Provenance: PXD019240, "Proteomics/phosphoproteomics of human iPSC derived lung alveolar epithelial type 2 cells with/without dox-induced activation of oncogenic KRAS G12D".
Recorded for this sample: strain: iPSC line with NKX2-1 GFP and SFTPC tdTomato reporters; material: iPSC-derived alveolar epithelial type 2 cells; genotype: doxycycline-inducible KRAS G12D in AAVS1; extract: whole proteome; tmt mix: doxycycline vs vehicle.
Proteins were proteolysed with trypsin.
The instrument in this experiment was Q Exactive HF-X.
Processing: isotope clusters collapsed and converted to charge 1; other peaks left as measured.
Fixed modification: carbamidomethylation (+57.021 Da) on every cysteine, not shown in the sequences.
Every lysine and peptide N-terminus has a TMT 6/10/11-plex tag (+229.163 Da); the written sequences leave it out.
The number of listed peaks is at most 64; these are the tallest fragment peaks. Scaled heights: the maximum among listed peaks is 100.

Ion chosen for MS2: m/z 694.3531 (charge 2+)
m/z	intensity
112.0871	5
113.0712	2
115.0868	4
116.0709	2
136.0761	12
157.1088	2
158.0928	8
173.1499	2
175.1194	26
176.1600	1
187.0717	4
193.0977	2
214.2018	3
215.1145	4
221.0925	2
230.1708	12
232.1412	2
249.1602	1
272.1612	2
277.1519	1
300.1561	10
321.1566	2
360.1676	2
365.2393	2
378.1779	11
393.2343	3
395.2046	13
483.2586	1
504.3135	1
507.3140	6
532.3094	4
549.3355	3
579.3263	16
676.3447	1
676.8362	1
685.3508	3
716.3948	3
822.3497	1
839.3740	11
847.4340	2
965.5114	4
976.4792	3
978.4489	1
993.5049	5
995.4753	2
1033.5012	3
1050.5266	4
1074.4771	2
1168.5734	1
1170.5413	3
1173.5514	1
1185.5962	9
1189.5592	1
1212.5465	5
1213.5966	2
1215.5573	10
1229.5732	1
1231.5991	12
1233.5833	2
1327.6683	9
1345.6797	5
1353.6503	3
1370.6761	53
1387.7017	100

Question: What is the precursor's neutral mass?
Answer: 1386.692 Da, i.e. (m/z − 1.00728) × 2.

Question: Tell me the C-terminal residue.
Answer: That is arginine (R).

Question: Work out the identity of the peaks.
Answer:
112.0871 Imm-R-NH3
136.0761 Imm-Y
157.1088 y1-H2O
158.0928 y1-NH3
175.1194 y1
230.1708 intact tag
321.1566 y2-NH3
365.2393 a1
378.1779 y3-NH3
393.2343 b1
395.2046 y3
532.3094 b2-NH3
549.3355 b2
685.3508 p-H2O++
716.3948 b4-NH3
822.3497 y7-NH3
839.3740 y7
847.4340 b5-NH3
965.5114 a6
976.4792 b6-NH3
978.4489 y8-NH3
993.5049 b6
995.4753 y8
1033.5012 b7-NH3
1050.5266 b7
1185.5962 a8
1213.5966 b8
1387.7017 p

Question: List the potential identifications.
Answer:
1. YRPSMEGYR: confident, 99%

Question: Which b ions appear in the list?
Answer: b1, b2, b6, b7 and b8.